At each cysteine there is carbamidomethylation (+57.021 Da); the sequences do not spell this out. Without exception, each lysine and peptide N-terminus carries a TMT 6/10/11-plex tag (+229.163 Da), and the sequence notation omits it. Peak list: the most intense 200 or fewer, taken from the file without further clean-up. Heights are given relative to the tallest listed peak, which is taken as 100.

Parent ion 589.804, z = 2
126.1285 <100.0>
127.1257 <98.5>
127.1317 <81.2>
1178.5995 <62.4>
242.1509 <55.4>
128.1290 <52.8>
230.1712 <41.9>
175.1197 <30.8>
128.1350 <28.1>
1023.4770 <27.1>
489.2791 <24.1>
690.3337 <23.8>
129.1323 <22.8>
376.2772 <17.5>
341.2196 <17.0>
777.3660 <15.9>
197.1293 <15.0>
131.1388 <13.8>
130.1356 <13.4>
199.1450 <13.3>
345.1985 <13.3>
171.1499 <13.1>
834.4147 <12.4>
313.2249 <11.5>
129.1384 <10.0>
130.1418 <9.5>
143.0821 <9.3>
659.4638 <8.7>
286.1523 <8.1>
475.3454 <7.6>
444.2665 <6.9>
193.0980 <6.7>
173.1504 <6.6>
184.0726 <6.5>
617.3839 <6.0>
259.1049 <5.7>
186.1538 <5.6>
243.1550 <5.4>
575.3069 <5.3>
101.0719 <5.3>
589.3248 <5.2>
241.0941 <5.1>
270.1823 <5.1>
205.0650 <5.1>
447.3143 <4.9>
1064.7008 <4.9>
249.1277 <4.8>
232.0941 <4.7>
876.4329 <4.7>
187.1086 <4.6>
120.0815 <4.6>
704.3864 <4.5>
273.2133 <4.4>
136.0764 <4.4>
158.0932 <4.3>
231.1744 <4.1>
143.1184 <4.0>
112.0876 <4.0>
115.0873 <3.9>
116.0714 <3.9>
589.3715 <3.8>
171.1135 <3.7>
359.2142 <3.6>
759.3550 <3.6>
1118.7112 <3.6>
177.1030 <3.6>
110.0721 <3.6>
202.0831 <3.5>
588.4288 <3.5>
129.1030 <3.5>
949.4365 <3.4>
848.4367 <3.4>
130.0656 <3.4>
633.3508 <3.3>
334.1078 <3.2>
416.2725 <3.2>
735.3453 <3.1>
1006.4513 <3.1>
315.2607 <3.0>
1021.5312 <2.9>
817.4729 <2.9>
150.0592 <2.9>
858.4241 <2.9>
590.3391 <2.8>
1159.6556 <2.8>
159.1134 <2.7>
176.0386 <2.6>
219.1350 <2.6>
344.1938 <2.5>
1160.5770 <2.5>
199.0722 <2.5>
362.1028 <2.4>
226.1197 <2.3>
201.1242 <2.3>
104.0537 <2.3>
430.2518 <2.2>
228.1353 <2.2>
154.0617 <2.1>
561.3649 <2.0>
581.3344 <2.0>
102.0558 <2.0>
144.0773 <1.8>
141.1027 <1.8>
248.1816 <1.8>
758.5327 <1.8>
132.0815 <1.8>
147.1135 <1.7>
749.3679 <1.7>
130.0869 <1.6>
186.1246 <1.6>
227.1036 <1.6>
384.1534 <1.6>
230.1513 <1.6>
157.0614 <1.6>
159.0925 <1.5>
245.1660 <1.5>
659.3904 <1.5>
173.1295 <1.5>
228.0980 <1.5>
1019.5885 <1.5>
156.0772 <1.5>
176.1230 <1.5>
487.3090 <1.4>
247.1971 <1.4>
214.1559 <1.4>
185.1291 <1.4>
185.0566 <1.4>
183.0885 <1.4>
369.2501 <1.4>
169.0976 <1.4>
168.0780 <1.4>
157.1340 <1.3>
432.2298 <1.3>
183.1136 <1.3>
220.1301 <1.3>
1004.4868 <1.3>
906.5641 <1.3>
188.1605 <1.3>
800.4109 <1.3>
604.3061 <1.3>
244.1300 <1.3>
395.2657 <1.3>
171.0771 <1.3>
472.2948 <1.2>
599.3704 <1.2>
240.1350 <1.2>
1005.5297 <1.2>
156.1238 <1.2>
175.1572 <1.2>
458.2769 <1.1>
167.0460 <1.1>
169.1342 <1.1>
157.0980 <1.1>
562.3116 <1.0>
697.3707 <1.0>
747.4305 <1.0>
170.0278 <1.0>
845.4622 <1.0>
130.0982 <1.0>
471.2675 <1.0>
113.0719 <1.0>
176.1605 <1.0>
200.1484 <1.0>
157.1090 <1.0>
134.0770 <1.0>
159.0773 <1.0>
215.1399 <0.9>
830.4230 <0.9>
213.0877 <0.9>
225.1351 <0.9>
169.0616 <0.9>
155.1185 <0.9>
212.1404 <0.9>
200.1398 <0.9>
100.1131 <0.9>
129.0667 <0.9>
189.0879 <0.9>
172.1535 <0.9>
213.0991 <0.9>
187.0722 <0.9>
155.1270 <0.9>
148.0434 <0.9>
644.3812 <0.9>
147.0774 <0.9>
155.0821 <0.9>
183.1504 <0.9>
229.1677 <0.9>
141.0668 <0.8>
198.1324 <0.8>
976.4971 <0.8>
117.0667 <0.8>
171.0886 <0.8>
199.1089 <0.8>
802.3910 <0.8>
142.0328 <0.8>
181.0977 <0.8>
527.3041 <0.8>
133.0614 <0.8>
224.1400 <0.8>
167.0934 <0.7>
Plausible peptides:
#1 DVMDSVQR (99%)
Modifications: only the fixed ones; Chemical formula: C45[13C]4H84N13[15N]O17S; Calculated mass: 1177.5964 Da; Intensity explained: 58%
Identified fragments: 175.1197: y(1)+, 489.2791: y(4)+, 604.3061: y(5)+, 735.3453: y(6)+, 834.4147: y(7)+, 345.1985: b(1)+, 444.2665: b(2)+, 575.3069: b(3)+, 690.3337: b(4)+, 777.3660: b(5)+, 876.4329: b(6)+, 1004.4868: b(7)+, 157.1090: y(1)-H2O+, 158.0932: y(1)-NH3+, 286.1523: y(2)-NH3+, 471.2675: y(4)-H2O+, 759.3550: b(5)-H2O+, 858.4241: b(6)-H2O+, 416.2725: a(2)+, 749.3679: a(5)+, 848.4367: a(6)+, 976.4971: a(7)+, 1178.5995: p+, 334.1078: int(MDS), 101.0719: imm(Q), 104.0537: imm(M), 112.0876: imm(R-NH3), 230.1712: intact tag, 126.1285: reporter ion, 127.1257: reporter ion, 127.1317: reporter ion, 128.1290: reporter ion, 128.1350: reporter ion, 129.1323: reporter ion, 129.1384: reporter ion, 130.1356: reporter ion, 130.1418: reporter ion, 131.1388: reporter ion, 176.1230: y(1)+ 13C, 231.1744: intact tag 13C

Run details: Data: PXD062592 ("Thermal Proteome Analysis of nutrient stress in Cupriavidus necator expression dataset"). Taxon: Cupriavidus necator H16. Sample details: strain: H16; material: cells. Proteins were cut into peptides with trypsin. The peptides were measured on Q Exactive. Multiply charged fragments may be listed at their singly charged m/z, since the data were charge-deconvoluted.